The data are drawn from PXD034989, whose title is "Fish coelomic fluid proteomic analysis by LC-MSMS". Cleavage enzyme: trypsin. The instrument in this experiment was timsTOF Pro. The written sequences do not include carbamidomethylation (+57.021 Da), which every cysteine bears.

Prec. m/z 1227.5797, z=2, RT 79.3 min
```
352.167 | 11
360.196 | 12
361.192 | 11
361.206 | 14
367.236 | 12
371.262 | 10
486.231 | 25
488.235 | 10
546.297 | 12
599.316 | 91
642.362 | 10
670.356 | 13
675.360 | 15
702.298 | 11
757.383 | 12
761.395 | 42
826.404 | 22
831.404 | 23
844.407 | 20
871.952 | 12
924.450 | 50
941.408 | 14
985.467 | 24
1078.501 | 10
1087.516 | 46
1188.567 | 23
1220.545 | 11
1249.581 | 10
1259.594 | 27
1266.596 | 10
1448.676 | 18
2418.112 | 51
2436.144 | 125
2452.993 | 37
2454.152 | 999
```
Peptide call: GLEWIASSYSTATYYSQSVQGR
Assignment confidence: 0.99
Mods: none | Elemental formula: C109H160N28O37 | Theoretical neutral mass: 2453.1499 Da | Share of listed intensity explained: 77% | Bonds covered: 12 of 21 | Order not fixed by the main ion series: G1-W4, Y9-T11, S16-Q17, S18-V19, Q20-R22
Explained peaks: y_3 360.20, b_4 486.23, y_5 546.30, b_5 599.32, a_6 642.36, b_6 670.36, b_7 757.38, y_7 761.40, b_8-H2O 826.40, b_8 844.41, y_8 924.45, y_9 1087.52, y_10 1188.57, y_11 1259.59, b_12 1266.60, prec 2454.15